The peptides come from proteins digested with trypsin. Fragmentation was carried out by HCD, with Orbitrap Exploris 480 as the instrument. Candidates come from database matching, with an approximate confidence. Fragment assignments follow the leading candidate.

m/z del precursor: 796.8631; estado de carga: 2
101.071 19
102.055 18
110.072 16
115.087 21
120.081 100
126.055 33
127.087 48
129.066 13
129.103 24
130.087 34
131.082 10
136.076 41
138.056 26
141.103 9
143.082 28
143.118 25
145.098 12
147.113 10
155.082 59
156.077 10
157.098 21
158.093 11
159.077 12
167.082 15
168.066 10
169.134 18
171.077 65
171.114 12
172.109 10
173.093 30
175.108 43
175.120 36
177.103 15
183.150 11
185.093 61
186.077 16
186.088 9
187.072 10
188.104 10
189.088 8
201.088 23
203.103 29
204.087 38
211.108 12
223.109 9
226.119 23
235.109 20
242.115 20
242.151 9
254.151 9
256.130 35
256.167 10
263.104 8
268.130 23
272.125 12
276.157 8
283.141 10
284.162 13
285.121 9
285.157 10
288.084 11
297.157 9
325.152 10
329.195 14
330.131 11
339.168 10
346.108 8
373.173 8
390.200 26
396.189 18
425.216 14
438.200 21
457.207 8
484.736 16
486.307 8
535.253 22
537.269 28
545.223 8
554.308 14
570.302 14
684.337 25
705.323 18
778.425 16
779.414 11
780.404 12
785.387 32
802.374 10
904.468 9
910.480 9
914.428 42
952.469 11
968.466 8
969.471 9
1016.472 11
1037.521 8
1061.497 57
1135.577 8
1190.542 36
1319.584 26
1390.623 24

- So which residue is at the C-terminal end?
  Lysine (K).

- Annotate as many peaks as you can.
  102.055: Imm-E
120.081: Imm-F
129.103: y1-18
130.087: y1-17
147.113: y1
175.108: a2
185.093: b2-18
203.103: b2
256.130: b3-18
276.157: y2
330.131: int(AEE)
373.173: y3-17
390.200: y3
537.269: y4
684.337: y5
785.387: y6
914.428: y7
1061.497: y8
1190.542: y9
1319.584: y10
1390.623: y11

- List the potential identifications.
  TTAEEFQ(+0.98)TFFNEK
How sure: confident
Runners-up: none

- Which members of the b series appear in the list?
  b2.